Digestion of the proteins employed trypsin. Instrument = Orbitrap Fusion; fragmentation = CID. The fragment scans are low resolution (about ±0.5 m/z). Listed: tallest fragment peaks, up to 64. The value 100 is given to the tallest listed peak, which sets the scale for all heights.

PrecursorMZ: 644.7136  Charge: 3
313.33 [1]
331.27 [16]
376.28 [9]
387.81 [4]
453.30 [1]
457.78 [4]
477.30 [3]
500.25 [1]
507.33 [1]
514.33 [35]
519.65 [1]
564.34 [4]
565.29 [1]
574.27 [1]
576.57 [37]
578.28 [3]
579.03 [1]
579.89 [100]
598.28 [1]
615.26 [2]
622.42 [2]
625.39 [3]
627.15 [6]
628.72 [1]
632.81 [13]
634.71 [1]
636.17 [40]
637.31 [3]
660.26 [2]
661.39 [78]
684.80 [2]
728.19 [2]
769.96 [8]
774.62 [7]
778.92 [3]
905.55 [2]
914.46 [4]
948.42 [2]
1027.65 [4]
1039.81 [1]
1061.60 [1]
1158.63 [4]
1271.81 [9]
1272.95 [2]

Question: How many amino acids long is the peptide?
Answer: Its length is 14 residues.

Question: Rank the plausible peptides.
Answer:
  [TMT6plex]-LSGQIADIMLPSTK[TMT6plex], 0.99

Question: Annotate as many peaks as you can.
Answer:
  376.28 y1+
  477.30 y2+
  564.34 y3+
  661.39 y4+
  331.27 y4++
  774.62 y5+
  387.81 y5++
  905.55 y6+
  914.46 b7+
  457.78 b7++
  1027.65 b8+
  514.33 b8++
  1158.63 b9+
  579.89 b9++
  1271.81 b10+
  636.17 b10++
  778.92 b13++
  769.96 b13-H2O++
  565.29 y3+ 13C
  1272.95 b10+ 13C

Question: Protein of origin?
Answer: E3 ubiquitin-protein ligase HERC2 (PAPYR_6903, A0ABQ8UH86), residues 363 to 376.

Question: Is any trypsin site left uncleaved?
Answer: No missed cleavages.

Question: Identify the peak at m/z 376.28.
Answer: You are looking at y1+ at m/z 376.28, which corresponds to the last residue (K), charge 1+.

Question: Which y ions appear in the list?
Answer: y1, y2, y3, y4, y5 and y6.